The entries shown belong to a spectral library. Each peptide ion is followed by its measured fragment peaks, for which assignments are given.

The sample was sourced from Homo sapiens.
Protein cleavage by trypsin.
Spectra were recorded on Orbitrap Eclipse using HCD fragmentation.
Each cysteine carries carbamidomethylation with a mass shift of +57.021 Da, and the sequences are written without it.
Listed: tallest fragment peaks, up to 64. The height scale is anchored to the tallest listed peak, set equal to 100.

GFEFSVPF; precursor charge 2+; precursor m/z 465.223
84.044;2.0 = Imm-E-H2O
86.096;2.5
102.055;4.4 = Imm-E
120.081;40.7 = Imm-F
136.076;1.4
159.113;1.3
166.086;5.6 = y1
177.102;39.5 = a2
181.577;1.5
181.598;3.2
205.097;11.0 = b2
209.092;6.2
231.113;3.3
231.149;2.3
235.107;1.1 = internal-FS
249.123;3.9 = internal-FE-CO
259.108;4.8 = internal-FE-H2O
259.144;2.0
263.139;100.0 = y2
274.119;1.6
277.118;6.6 = internal-FE
328.128;2.9
328.166;4.3
334.140;5.6 = b3
346.140;4.4 = internal-EFS-H2O
356.161;1.8
362.208;3.2 = y3
364.150;1.5 = internal-EFS
373.187;2.1
382.686;1.5
388.187;1.7
403.162;2.1
432.086;1.3
445.208;2.5
448.118;1.4
449.241;1.0 = y4
463.218;2.1 = internal-EFSV
481.209;2.3 = b4
485.204;6.2
502.230;7.6
550.231;1.3 = b5-H2O
568.241;2.7 = b5
596.308;1.7 = y5
604.278;1.3
621.303;1.9
632.278;1.2
639.312;2.1 = a6
649.299;7.5 = b6-H2O
667.310;6.5 = b6
725.351;2.1 = y6
Match confidence: near certain